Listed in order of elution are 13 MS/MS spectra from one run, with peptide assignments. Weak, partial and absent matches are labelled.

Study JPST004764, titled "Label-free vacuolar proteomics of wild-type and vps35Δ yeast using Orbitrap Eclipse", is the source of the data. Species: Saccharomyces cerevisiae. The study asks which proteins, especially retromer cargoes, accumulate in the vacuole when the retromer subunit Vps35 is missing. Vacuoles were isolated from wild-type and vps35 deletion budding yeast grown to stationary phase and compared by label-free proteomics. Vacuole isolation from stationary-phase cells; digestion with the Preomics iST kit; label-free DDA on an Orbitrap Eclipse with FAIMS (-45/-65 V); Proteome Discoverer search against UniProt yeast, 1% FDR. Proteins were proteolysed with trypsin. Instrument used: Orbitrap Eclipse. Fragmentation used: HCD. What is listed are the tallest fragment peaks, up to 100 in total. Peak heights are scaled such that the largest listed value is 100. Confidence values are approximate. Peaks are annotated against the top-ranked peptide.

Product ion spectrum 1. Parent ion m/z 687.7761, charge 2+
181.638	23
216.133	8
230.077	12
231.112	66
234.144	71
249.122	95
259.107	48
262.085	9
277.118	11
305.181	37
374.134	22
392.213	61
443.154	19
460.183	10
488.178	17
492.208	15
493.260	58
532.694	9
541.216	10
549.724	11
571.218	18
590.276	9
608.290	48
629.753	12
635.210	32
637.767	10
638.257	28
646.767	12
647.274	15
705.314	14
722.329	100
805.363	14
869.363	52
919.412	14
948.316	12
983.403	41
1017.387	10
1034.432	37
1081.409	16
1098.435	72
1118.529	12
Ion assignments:
| m/z | ion |
|---|---|
| 216.133 | y2-H2O |
| 230.077 | internal DN |
| 234.144 | y2 |
| 249.122 | a2 |
| 259.107 | b2-H2O |
| 262.085 | internal NM(ox) |
| 277.118 | b2 |
| 305.181 | y3 |
| 374.134 | b3-H2O |
| 392.213 | y4 |
| 488.178 | b4-H2O |
| 492.208 | y9^2 |
| 493.260 | y5 |
| 549.724 | y10^2 |
| 590.276 | y6-H2O |
| 608.290 | y6 |
| 635.210 | b5-H2O |
| 722.329 | y7 |
| 805.363 | y8-CH4SO |
| 869.363 | y8 |
| 919.412 | y9-CH4SO |
| 983.403 | y9 |
| 1034.432 | y10-CH4SO |
| 1081.409 | y10-NH3 |
| 1098.435 | y10 |
Candidate: EFDNM(ox)NDTSASK
Confidence: confident, 99%
Theoretical neutral mass: 1373.5405 Da
Intensity explained: 76%
Protein's organism: Saccharomyces cerevisiae
Observed mass: 1373.538 Da
Residues whose order the peaks leave open: E1-F2, S11-K12

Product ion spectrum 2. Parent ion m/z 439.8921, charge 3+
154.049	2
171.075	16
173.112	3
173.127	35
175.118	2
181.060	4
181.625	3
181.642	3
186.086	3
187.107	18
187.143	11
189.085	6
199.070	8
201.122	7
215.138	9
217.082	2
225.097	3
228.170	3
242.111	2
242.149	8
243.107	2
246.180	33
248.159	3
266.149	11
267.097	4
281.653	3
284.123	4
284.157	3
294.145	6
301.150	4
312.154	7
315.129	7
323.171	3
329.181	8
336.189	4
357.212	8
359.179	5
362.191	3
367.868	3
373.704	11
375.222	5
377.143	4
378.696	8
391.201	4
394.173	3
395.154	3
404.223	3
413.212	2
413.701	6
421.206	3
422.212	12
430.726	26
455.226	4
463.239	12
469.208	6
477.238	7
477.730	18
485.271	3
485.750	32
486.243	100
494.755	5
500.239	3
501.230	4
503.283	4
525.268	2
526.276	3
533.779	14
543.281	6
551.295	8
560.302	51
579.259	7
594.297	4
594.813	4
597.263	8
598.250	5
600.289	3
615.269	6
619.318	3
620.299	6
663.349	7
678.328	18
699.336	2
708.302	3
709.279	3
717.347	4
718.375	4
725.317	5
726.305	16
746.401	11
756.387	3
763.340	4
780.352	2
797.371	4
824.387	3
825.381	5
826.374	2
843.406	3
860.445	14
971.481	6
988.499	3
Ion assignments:
| m/z | ion |
|---|---|
| 173.127 | internal SL-CO |
| 186.086 | internal GQ |
| 189.085 | a2 |
| 199.070 | b2-H2O |
| 201.122 | internal SL |
| 217.082 | b2 |
| 228.170 | y2-H2O |
| 242.149 | internal LQ |
| 243.107 | internal QN |
| 246.180 | y2 |
| 301.150 | internal NK(cm) |
| 312.154 | b3-H2O |
| 315.129 | internal GQE |
| 329.181 | internal SLQ |
| 357.212 | y3-H2O |
| 367.868 | y9^3 |
| 373.704 | y6^2 |
| 375.222 | y3 |
| 422.212 | y7-NH3^2 |
| 430.726 | y7^2 |
| 485.271 | y4-H2O |
| 485.750 | y8-H2O^2 |
| 486.243 | y8-NH3^2 |
| 494.755 | y8^2 |
| 501.230 | internal K(cm)GQE |
| 503.283 | y4 |
| 543.281 | y5-NH3 |
| 551.295 | y9^2 |
| 560.302 | y5 |
| 594.813 | y10^2 |
| 746.401 | y6 |
| 797.371 | b7-H2O |
| 860.445 | y7 |
| 971.481 | y8-NH3 |
| 988.499 | y8 |
Candidate: ESLQNK(cm)GQEVK
Confidence: leaning, 75%
Alternatives: other, doubtful, 25%
Observed mass: 1316.654 Da

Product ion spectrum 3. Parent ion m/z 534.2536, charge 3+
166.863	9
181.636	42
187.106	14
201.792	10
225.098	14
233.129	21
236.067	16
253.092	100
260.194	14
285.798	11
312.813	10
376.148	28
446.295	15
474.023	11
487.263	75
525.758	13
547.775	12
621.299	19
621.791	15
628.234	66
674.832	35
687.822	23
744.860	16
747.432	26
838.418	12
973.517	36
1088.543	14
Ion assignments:
| m/z | ion |
|---|---|
| 187.106 | internal SV |
| 225.098 | a2 |
| 253.092 | b2 |
| 260.194 | y2 |
| 376.148 | internal PYD |
| 446.295 | y4 |
| 487.263 | y8^2 |
| 628.234 | b5 |
| 674.832 | y11^2 |
| 973.517 | y8 |
| 1088.543 | y9 |
Candidate: DHPYDPEK(cm)DSVLK
Confidence: leaning, 70%
Alternatives: other, doubtful, 30%
Observed mass: 1599.739 Da

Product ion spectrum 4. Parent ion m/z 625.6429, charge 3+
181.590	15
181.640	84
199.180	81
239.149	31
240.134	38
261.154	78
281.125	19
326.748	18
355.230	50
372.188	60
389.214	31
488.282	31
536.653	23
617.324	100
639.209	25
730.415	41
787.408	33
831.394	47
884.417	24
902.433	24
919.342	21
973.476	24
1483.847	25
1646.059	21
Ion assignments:
| m/z | ion |
|---|---|
| 199.180 | a2 |
| 261.154 | y2 |
| 355.230 | b3 |
| 372.188 | y3-NH3 |
| 389.214 | y3 |
| 488.282 | y4 |
| 617.324 | y5 |
| 730.415 | y6 |
| 884.417 | b8-H2O |
| 902.433 | b8 |
| 973.476 | y8 |
Candidate: LIQMEDATDQIEVQKN
Confidence: fairly confident, 90%
Theoretical neutral mass: 1873.9091 Da
Intensity explained: 58%
Protein's organism: Saccharomyces cerevisiae
Observed mass: 1873.907 Da
Residues whose order the peaks leave open: L1-Q3, M4-T8, D9-Q10, K15-N16

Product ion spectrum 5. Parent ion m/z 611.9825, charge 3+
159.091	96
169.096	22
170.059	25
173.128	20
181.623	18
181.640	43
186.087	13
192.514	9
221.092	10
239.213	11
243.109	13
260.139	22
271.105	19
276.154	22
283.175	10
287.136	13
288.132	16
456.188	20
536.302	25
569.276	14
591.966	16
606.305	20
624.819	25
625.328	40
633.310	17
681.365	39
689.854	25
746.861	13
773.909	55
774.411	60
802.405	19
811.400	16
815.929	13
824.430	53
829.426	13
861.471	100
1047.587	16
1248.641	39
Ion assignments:
| m/z | ion |
|---|---|
| 159.091 | imm W |
| 186.087 | internal GQ |
| 260.139 | a2 |
| 276.154 | y2 |
| 283.175 | internal K(cam)P |
| 287.136 | internal TGQ |
| 288.132 | b2 |
| 456.188 | b4-NH3 |
| 536.302 | y4 |
| 569.276 | b5-NH3 |
| 606.305 | parent-NH3^3 |
| 624.819 | y10^2 |
| 681.365 | y11^2 |
| 773.909 | y13^2 |
| 774.411 | y13^2 M+1 |
| 815.929 | y14-NH3^2 |
| 824.430 | y14^2 |
| 861.471 | y7 |
| 1248.641 | y10 |
Candidate: WTGQLSDK(cam)PDIFLEK
Confidence: leaning, 70%
Alternatives: other, doubtful, 30%
Observed mass: 1832.926 Da

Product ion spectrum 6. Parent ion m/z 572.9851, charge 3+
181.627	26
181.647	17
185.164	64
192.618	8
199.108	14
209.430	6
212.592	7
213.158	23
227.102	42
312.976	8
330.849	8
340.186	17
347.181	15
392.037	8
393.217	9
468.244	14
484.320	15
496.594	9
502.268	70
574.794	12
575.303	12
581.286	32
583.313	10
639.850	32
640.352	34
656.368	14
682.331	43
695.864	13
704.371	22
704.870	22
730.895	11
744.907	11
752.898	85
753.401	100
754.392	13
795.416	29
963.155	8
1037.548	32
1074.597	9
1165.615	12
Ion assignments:
| m/z | ion |
|---|---|
| 185.164 | a2 |
| 199.108 | internal PE-CO |
| 213.158 | b2 |
| 227.102 | internal PE |
| 340.186 | internal LPE |
| 393.217 | y3 |
| 468.244 | internal PELQ |
| 502.268 | y13^3 |
| 574.794 | y10-NH3^2 |
| 581.286 | y5 |
| 583.313 | y10^2 |
| 639.850 | y11^2 |
| 640.352 | y11^2 M+1 |
| 682.331 | y6 |
| 695.864 | y12-NH3^2 |
| 704.371 | y12^2 |
| 704.870 | y12^2 M+1 |
| 752.898 | y13^2 |
| 753.401 | y13^2 M+1 |
| 795.416 | y7 |
| 1037.548 | y9 |
| 1165.615 | y10 |
Candidate: VLPELQGK(cam)LTGMAFR
Confidence: leaning, 75%
Alternatives: other, doubtful, 25%
Observed mass: 1715.933 Da

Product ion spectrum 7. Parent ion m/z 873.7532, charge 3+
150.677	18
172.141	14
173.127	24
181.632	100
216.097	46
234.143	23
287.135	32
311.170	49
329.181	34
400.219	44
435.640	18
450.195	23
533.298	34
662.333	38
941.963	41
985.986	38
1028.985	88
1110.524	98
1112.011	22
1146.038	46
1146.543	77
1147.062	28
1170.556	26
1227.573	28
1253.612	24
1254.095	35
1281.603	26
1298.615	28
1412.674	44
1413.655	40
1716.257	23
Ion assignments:
| m/z | ion |
|---|---|
| 173.127 | a2 |
| 216.097 | internal SQ |
| 234.143 | y2 |
| 287.135 | internal SQA |
| 311.170 | b3-H2O |
| 329.181 | b3 |
| 400.219 | b4 |
| 450.195 | internal SQAY |
| 533.298 | y5 |
| 662.333 | y6 |
| 941.963 | y16^2 |
| 1028.985 | y18^2 |
| 1110.524 | y19^2 |
| 1146.038 | y20^2 |
| 1146.543 | y20^2 M+1 |
| 1170.556 | y10 |
| 1253.612 | y22^2 |
| 1281.603 | y11-NH3 |
| 1298.615 | y11 |
| 1412.674 | y12 |
Candidate: ISQAYSSGEVK(cam)NQFDFVEGEISK
Confidence: leaning, 70%
Alternatives: ISQAYSSGE(cam)VKNQFDFVEGEISK, doubtful, 5%; other, doubtful, 25%
Observed mass: 2618.238 Da

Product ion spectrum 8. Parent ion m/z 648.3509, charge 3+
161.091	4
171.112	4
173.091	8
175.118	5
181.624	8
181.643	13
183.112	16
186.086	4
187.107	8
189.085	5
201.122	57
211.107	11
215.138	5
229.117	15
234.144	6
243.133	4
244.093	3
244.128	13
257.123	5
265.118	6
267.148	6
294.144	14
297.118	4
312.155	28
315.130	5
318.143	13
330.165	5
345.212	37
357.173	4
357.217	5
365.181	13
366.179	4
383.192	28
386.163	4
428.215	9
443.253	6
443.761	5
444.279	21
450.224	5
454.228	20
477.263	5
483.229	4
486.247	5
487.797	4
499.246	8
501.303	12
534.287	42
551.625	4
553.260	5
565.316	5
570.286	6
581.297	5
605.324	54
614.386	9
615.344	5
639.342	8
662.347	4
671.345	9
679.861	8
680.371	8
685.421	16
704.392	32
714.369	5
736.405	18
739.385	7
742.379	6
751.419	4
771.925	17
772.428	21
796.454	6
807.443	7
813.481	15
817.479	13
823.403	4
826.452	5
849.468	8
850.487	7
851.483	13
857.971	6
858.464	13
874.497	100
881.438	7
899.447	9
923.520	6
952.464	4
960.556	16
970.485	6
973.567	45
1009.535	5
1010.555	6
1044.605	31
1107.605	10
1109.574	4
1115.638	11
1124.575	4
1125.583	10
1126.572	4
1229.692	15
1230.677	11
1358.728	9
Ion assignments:
| m/z | ion |
|---|---|
| 171.112 | internal AV |
| 173.091 | internal TA |
| 186.086 | internal NA |
| 201.122 | a2 |
| 211.107 | b2-H2O |
| 215.138 | internal LE-CO |
| 229.117 | b2 |
| 234.144 | y2 |
| 243.133 | internal LE |
| 244.093 | internal EN |
| 244.128 | internal GK(cm) |
| 257.123 | internal NAA |
| 297.118 | internal ENA-H2O |
| 312.155 | b3-H2O |
| 315.130 | internal ENA |
| 330.165 | b3 |
| 357.173 | internal LEN |
| 383.192 | b4-H2O |
| 386.163 | internal ENAA |
| 428.215 | internal ALEN |
| 454.228 | b5-H2O |
| 477.263 | y4 |
| 534.287 | y5 |
| 605.324 | y6 |
| 615.344 | y13^2 |
| 671.345 | y14-NH3^2 |
| 679.861 | y14^2 |
| 704.392 | y7 |
| 714.369 | b7 |
| 736.405 | y15^2 |
| 771.925 | y16^2 |
| 772.428 | y16^2 M+1 |
| 807.443 | y17^2 |
| 817.479 | y8 |
| 849.468 | y18-NH3^2 |
| 857.971 | y18^2 |
| 874.497 | y9 |
| 881.438 | b9-H2O |
| 899.447 | b9 |
| 952.464 | b10-H2O |
| 970.485 | b10 |
| 973.567 | y10 |
| 1044.605 | y11 |
| 1115.638 | y12 |
| 1126.572 | b12 |
| 1229.692 | y13 |
| 1358.728 | y14 |
Candidate: EVTAALENAAVGLVAGGK(cm)SK
Confidence: leaning, 70%
Alternatives: other, doubtful, 30%
Observed mass: 1942.031 Da

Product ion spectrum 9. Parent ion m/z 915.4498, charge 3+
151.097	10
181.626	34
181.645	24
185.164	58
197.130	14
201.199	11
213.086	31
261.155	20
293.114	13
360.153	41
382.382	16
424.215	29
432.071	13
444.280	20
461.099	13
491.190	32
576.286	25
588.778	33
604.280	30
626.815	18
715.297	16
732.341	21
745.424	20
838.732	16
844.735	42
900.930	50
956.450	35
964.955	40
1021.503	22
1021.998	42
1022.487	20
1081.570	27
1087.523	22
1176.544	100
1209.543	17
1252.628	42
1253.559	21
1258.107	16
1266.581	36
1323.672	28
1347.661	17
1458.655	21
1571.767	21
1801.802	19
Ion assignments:
| m/z | ion |
|---|---|
| 185.164 | a2 |
| 261.155 | y3 |
| 360.153 | internal PDF |
| 424.215 | y4 |
| 604.280 | internal PDFML |
| 626.815 | y13^2 |
| 732.341 | internal PDFMLQ |
| 844.735 | y25^3 |
| 900.930 | y19^2 |
| 956.450 | y20-NH3^2 |
| 964.955 | y20^2 |
| 1021.503 | y21^2 |
| 1021.998 | y21^2 M+1 |
| 1081.570 | y11 |
| 1209.543 | y24-NH3^2 |
| 1252.628 | y13 |
| 1266.581 | y25^2 |
| 1323.672 | y14 |
| 1571.767 | y16 |
Candidate: VIPDFMLQGGDFTAGNGTGGK(cam)SIYGGK
Confidence: doubtful, 35%
Alternatives: other, leaning, 65%
Observed mass: 2743.328 Da

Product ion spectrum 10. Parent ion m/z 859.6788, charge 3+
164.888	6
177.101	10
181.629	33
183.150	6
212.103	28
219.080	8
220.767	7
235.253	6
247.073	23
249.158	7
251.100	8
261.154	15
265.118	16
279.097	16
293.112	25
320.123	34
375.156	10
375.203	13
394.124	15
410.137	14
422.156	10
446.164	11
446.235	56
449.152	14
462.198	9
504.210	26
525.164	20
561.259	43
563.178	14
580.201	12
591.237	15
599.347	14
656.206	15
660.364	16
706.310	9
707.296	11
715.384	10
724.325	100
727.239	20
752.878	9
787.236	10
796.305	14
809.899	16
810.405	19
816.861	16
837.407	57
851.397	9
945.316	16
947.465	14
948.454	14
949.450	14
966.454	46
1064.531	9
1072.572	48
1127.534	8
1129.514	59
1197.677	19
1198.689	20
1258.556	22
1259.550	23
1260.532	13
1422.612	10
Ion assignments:
| m/z | ion |
|---|---|
| 212.103 | internal PN |
| 219.080 | a2 |
| 247.073 | b2 |
| 261.154 | y2 |
| 265.118 | internal YE-CO |
| 279.097 | internal DY |
| 293.112 | internal YE |
| 375.203 | y3 |
| 394.124 | internal DYD |
| 410.137 | b3 |
| 422.156 | internal EYE |
| 446.235 | y4 |
| 449.152 | internal DMMA |
| 462.198 | internal SPNY |
| 504.210 | internal PNYE |
| 525.164 | b4 |
| 561.259 | y5 |
| 656.206 | b5 |
| 706.310 | y6-H2O |
| 707.296 | y6-NH3 |
| 724.325 | y6 |
| 787.236 | b6 |
| 816.861 | y13^2 |
| 837.407 | y7 |
| 945.316 | b8 |
| 966.454 | y8 |
| 1129.514 | y9 |
| 1258.556 | y10 |
| 1259.550 | y10 M+1 |
Candidate: MDYDMMASPNYEYEIYDANNK
Confidence: confident, 99%
Theoretical neutral mass: 2576.0182 Da
Intensity explained: 61%
Protein's organism: Saccharomyces cerevisiae
Observed mass: 2576.015 Da
Residues whose order the peaks leave open: M1-D2, A7-S8, P9-Y11, N20-K21

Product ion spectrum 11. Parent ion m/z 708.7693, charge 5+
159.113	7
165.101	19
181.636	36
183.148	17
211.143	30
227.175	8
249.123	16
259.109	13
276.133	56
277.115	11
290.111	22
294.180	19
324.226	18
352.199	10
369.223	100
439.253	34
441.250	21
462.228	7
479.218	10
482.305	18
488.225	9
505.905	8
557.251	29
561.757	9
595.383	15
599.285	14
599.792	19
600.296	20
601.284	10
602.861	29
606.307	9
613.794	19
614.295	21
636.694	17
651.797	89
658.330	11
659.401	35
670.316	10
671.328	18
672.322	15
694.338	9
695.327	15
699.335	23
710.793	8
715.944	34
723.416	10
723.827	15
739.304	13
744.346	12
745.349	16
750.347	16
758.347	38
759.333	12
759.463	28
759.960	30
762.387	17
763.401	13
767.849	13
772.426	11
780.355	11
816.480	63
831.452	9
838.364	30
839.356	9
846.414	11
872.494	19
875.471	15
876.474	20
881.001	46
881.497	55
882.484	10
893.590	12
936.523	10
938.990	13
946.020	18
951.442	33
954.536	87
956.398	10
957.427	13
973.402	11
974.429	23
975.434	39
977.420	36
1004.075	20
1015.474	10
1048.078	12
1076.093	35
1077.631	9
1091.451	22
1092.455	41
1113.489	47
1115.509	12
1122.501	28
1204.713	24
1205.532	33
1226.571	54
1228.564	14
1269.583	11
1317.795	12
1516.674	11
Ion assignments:
| m/z | ion |
|---|---|
| 183.148 | internal LP-CO |
| 211.143 | internal LP |
| 227.175 | internal LI |
| 259.109 | b2-NH3 |
| 276.133 | b2 |
| 324.226 | internal LLP |
| 352.199 | y3-NH3 |
| 369.223 | y3 |
| 482.305 | y4 |
| 557.251 | b11^2 |
| 602.861 | y10^2 |
| 613.794 | b12^2 |
| 614.295 | b12^2 M+1 |
| 636.694 | y16^3 |
| 659.401 | y11^2 |
| 695.327 | b13^2 |
| 715.944 | y12^2 |
| 723.827 | b14^2 |
| 758.347 | b15-H2O^2 |
| 759.463 | y13^2 |
| 759.960 | y13^2 M+1 |
| 816.480 | y14^2 |
| 872.494 | y15-NH3^2 |
| 881.001 | y15^2 |
| 881.497 | y15^2 M+1 |
| 893.590 | y7 |
| 946.020 | y16-NH3^2 |
| 954.536 | y16^2 |
| 1004.075 | y17^2 |
| 1076.093 | y19^2 |
| 1113.489 | b11 |
| 1204.713 | y10 |
| 1226.571 | b12 |
| 1317.795 | y11 |
| 1516.674 | b15-NH3 |
Candidate: FQVGDHISGGDIYGSVFENSLISSHK(cam)ILLPPR
Confidence: leaning, 70%
Alternatives: other, doubtful, 30%
Observed mass: 3538.810 Da

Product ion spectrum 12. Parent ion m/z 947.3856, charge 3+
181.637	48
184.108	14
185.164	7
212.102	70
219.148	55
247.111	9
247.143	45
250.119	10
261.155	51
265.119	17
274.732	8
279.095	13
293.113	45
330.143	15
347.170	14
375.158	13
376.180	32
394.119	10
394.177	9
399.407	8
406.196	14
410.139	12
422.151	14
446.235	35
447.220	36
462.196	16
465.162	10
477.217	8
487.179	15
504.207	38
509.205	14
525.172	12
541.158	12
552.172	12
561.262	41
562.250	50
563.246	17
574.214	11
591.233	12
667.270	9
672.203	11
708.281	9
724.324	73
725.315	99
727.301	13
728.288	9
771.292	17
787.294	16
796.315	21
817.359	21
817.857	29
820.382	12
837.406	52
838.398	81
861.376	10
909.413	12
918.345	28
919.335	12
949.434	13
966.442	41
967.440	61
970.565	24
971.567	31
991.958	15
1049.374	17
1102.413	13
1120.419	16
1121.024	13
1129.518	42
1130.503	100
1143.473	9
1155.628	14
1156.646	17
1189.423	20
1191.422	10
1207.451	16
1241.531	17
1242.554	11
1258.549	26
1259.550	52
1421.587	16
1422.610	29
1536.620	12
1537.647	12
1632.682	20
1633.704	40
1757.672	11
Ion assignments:
| m/z | ion |
|---|---|
| 184.108 | internal PN-CO |
| 212.102 | internal PN |
| 219.148 | a2 |
| 247.143 | b2 |
| 261.155 | y2 |
| 265.119 | internal YE-CO |
| 293.113 | internal YE |
| 376.180 | y3 |
| 394.177 | b3 |
| 406.196 | internal YEI |
| 410.139 | internal FM(ox)D |
| 447.220 | y4 |
| 462.196 | internal SPNY |
| 465.162 | internal YDAN(deam) |
| 504.207 | internal PNYE |
| 509.205 | b4 |
| 541.158 | internal M(ox)DYD |
| 562.250 | y5 |
| 667.270 | internal PNYEY |
| 708.281 | y6-NH3 |
| 725.315 | y6 |
| 787.294 | b6 |
| 796.315 | internal PNYEYE |
| 817.359 | y13^2 |
| 817.857 | y13^2 M+1 |
| 820.382 | y7-H2O |
| 838.398 | y7 |
| 918.345 | b7 |
| 949.434 | y8-H2O |
| 967.440 | y8 |
| 1049.374 | b8 |
| 1102.413 | b9-H2O |
| 1120.419 | b9 |
| 1130.503 | y9 |
| 1189.423 | b10-H2O |
| 1207.451 | b10 |
| 1241.531 | y10-H2O |
| 1259.550 | y10 |
| 1422.610 | y11 |
| 1536.620 | y12 |
| 1633.704 | y13 |
Candidate: VFM(ox)DYDMMASPNYEYEIYDAN(deam)NK
Confidence: fairly confident, 90%
Alternatives: VFM(ox)DYDMMASPNYEYEIYDANN(deam)K, doubtful, 5%
Theoretical neutral mass: 2839.1339 Da
Intensity explained: 60%
Protein's organism: Saccharomyces cerevisiae
Observed mass: 2839.135 Da
Residues whose order the peaks leave open: V1-F2, Y5-D6, N22-K23

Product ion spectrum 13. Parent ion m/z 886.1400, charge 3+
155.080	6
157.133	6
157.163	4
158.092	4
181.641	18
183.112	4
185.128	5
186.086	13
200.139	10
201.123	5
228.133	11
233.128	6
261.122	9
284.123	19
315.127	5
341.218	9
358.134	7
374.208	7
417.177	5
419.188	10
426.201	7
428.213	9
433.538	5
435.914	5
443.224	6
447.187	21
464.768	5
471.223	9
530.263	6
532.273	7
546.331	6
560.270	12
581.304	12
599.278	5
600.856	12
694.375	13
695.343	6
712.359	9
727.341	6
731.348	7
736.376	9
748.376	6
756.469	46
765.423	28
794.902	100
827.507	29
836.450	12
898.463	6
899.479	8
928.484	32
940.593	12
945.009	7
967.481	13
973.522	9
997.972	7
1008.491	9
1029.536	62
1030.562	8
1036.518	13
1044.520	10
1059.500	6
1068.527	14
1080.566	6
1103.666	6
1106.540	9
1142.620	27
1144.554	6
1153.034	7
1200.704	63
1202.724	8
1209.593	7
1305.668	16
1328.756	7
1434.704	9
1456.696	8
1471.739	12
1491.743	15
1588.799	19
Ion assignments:
| m/z | ion |
|---|---|
| 158.092 | a2 |
| 186.086 | b2 |
| 358.134 | b4 |
| 374.208 | internal PYI |
| 417.177 | internal GPFD |
| 443.224 | a5 |
| 471.223 | b5 |
| 546.331 | y4 |
| 560.270 | internal PFDLS |
| 599.278 | b6 |
| 600.856 | y10^2 |
| 712.359 | b7 |
| 756.469 | y6 |
| 827.507 | y7 |
| 940.593 | y8 |
| 1200.704 | y10 |
| 1328.756 | y11 |
| 1456.696 | b14 |
Candidate: NADGIQLGPFDLSQPYIAPIVK(cam)SR
Confidence: leaning, 70%
Alternatives: other, doubtful, 30%
Observed mass: 2655.398 Da